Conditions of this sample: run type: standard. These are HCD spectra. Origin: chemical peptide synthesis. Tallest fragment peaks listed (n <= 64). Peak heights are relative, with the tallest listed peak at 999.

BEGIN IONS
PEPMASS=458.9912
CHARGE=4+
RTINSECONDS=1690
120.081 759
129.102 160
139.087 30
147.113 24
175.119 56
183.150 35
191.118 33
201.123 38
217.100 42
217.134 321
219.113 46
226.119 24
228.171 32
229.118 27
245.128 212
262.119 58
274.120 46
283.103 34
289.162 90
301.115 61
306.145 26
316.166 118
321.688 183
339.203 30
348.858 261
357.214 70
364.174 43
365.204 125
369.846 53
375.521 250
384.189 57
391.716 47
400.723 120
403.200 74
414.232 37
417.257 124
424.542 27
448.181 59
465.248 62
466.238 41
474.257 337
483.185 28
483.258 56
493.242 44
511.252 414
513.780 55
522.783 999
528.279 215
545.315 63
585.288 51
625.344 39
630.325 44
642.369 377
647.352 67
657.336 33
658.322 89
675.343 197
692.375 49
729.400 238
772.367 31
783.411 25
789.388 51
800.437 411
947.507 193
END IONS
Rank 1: KVEGNFNPFASPQKNR
Probability: 99%
Close rivals: n/a
Mods: none
Molecular formula: C81H125N25O24
Precursor mass error: +1.5 ppm
Share of listed intensity explained: 87%
Order not shown by the fragments: K1-V2
Annotation: imm. F = 120.08; y_1 = 175.12; internal FA-CO = 191.12; internal VE-CO = 201.12; internal PF-CO = 217.13; internal FA = 219.11; internal PQ = 226.12; b_2 = 228.17; internal VE = 229.12; internal PF = 245.13; internal NF = 262.12; internal EGN-H2O = 283.10; y_2 = 289.16; internal EGN = 301.12; internal FAS = 306.15; internal PFA = 316.17; y_5++ = 321.69; b_3-H2O = 339.20; y_9+++ = 348.86; b_3 = 357.21; y_6++ = 365.20; internal ASPQ = 384.19; y_7-H2O++ = 391.72; y_7++ = 400.72; internal PFAS = 403.20; b_4 = 414.23; y_3 = 417.26; internal EGNF = 448.18; y_8-H2O++ = 465.25; y_8++ = 474.26; b_5-NH3 = 511.25; y_9-H2O++ = 513.78; y_9++ = 522.78; b_5 = 528.28; y_4 = 545.32; y_5-NH3 = 625.34; y_5 = 642.37; a_6 = 647.35; b_6-H2O = 657.34; b_6-NH3 = 658.32; b_6 = 675.34; y_6 = 729.40; b_7-NH3 = 772.37; y_7-NH3 = 783.41; b_7 = 789.39; y_7 = 800.44; y_8 = 947.51